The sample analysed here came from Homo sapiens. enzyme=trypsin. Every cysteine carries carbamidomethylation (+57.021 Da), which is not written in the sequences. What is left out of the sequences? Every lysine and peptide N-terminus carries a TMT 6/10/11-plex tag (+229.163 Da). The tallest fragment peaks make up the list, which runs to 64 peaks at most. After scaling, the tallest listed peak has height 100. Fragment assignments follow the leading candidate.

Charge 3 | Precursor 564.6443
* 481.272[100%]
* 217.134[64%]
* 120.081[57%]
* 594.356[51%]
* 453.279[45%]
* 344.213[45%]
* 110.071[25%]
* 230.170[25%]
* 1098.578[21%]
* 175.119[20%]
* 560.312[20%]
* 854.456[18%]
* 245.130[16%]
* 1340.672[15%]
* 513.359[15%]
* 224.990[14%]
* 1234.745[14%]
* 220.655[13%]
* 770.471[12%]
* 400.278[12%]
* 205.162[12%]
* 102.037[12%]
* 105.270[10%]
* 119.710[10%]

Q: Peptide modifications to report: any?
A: None to report.

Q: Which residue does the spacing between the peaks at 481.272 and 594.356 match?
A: The gap amounts to 113.084; the matching residue is leucine or isoleucine (L/I) at residue mass 113.084.

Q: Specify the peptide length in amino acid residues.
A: 12 residues.

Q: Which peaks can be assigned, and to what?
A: 175.119 = y1 | 560.312 = y5 | 854.456 = y7 | 1098.578 = y9 | 344.213 = b1 | 481.272 = b2 | 594.356 = b3 | 453.279 = a2 | 217.134 = int(PF-CO) | 245.130 = int(PF) | 110.071 = immonium H | 120.081 = immonium F | 230.170 = cleaved tag

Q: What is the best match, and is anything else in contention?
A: NHLPFFFGNITR
Posterior probability: 0.99